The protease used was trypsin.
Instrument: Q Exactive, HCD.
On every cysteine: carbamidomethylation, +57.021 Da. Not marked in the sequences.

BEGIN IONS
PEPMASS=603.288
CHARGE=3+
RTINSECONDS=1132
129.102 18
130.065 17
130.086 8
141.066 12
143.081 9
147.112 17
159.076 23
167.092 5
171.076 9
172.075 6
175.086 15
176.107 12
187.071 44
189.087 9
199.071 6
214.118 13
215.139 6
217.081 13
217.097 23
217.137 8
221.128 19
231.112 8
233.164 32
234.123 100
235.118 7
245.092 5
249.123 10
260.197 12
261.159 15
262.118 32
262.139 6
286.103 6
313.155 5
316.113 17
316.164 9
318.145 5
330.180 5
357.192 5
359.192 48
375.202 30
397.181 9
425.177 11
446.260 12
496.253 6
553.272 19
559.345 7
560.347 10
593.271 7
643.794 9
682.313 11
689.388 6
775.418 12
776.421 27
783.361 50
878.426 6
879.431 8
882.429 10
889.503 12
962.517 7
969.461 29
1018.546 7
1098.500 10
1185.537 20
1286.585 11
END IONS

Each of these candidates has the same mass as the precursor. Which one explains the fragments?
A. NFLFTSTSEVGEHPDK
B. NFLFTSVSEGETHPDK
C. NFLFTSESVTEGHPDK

C
Matched b and y ions stand at 13 for A, 12 for B and 16 for C.

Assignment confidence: near certain, 99%
Peak identities: 129.102 y1-H2O, 130.086 y1-NH3, 147.112 y1, 171.076 TS-H2O internal, 189.087 TS internal, 199.071 SE-H2O internal, 217.081 SE internal, 221.128 FT-CO internal, 231.112 FT-H2O internal, 233.164 FL-CO internal, 234.123 a2, 235.118 HP internal, 245.092 b2-NH3, 249.123 FT internal, 261.159 FL internal, 262.118 b2, 262.139 y2, 357.192 b3-H2O, 359.192 y3, 375.202 b3, 425.177 TEGH internal, 496.253 y4, 553.272 y5, 593.271 y11^2, 643.794 y12^2, 682.313 y6, 783.361 y7, 882.429 y8, 969.461 y9, 1098.500 y10, 1185.537 y11, 1286.585 y12
Probably co-isolated: GEELSEIGELK [z=2] - 187.071 b2, 260.197 y2, 316.113 b3, 446.260 y4, 559.345 y5, 775.418 y7